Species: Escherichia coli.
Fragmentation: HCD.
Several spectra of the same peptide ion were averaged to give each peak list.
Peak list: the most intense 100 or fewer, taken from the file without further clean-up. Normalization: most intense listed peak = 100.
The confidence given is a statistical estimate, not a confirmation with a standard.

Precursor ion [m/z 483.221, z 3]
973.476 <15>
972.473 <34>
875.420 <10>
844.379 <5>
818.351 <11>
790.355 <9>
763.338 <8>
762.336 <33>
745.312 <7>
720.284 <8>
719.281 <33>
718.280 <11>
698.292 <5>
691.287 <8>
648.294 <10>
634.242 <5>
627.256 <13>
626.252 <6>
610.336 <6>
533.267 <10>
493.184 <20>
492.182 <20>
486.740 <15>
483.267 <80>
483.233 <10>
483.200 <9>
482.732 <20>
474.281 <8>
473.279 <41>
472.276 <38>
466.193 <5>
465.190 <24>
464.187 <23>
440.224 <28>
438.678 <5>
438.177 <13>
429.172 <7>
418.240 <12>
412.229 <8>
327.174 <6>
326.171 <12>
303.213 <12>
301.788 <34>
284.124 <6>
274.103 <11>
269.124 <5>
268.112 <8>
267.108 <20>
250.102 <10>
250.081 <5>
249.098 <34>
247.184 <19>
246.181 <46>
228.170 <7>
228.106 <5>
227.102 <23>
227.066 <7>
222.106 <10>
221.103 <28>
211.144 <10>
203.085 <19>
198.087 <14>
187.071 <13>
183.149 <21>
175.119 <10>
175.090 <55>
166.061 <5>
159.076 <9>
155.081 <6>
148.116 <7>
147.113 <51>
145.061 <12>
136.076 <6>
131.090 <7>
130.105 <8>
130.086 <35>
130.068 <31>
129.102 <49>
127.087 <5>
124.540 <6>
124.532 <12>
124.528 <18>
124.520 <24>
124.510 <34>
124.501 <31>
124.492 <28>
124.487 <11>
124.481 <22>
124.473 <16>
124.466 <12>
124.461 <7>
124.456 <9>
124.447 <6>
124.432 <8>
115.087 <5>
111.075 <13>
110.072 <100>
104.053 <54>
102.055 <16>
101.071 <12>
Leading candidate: MASGEPLNDDDRK - 99%
Protein: Thermoresistant gluconokinase (gntK, P46859); Residues: 51-63; Taxon: Escherichia coli; Order not fixed by the main ion series: M1-A2, S3-E5
Fragment assignments: 175.090 is a2; 104.053 is Imm-M; 147.113 is y1; 129.102 is y1-H2O; 130.086 is y1-NH3; 972.473 is y8; 762.336 is y6; 203.085 is b2; 102.055 is Imm-E; 486.740 is y8++; 973.476 is y8 isotope; 303.213 is y2; 418.240 is y3; 274.103 is internal SGE; 875.420 is y7; 648.294 is y5; 533.267 is y4; 763.338 is y6 isotope; 130.105 is y1-H2O isotope; 148.116 is y1 isotope; 745.312 is y6-NH3; 131.090 is y1-NH3 isotope; 284.124 is internal GEP